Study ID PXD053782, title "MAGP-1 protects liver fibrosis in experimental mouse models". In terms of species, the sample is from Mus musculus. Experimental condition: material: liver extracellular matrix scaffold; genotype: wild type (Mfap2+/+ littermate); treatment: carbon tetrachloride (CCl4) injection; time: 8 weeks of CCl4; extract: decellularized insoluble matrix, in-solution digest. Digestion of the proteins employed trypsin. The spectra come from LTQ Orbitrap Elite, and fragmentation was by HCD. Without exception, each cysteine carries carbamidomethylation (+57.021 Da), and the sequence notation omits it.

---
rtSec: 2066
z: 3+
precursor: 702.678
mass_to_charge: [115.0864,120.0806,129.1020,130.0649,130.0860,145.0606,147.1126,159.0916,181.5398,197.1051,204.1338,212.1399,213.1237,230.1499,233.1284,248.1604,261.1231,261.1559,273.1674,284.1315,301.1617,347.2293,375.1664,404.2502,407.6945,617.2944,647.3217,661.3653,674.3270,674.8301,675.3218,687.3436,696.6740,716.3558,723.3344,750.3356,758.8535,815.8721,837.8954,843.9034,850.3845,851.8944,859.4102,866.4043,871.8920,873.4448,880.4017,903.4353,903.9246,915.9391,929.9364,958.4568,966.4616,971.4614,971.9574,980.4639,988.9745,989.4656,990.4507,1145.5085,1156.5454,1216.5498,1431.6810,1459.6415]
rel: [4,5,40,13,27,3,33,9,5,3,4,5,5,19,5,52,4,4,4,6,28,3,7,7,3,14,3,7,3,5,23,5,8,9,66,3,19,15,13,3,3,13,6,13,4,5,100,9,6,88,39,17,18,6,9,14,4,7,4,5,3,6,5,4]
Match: SGRPYNPSMSRPDAWGVTK [0.99]
Mods: none
Chemical formula: C91H140N28O28S
Intensity explained: 70%
Bonds covered: 12 of 18
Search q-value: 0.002
Observed mass: 2105.012 Da
Fragment annotation: 129.1020: y1-H2O, 130.0860: y1-NH3, 145.0606: b2, 147.1126: y1, 159.0916: immonium W, 230.1499: y2-H2O, 233.1284: internal-PY-CO, 248.1604: y2, 261.1231: internal-PY, 273.1674: a3, 284.1315: b3-NH3, 301.1617: b3, 347.2293: y3, 375.1664: internal-PYN, 404.2502: y4, 617.2944: b11^2, 647.3217: a6, 661.3653: y6, 675.3218: b6, 696.6740: prec-H2O^3, 716.3558: y13^2, 723.3344: b13^2, 750.3356: b14-NH3^2, 758.8535: b14^2, 851.8944: b15^2, 859.4102: b8, 871.8920: b16-NH3^2, 873.4448: y8, 880.4017: b16^2, 903.4353: y16^2, 929.9364: b17^2, 971.4614: b18-H2O^2, 971.9574: b18-NH3^2, 980.4639: b18^2, 990.4507: b9, 1216.5498: b11-NH3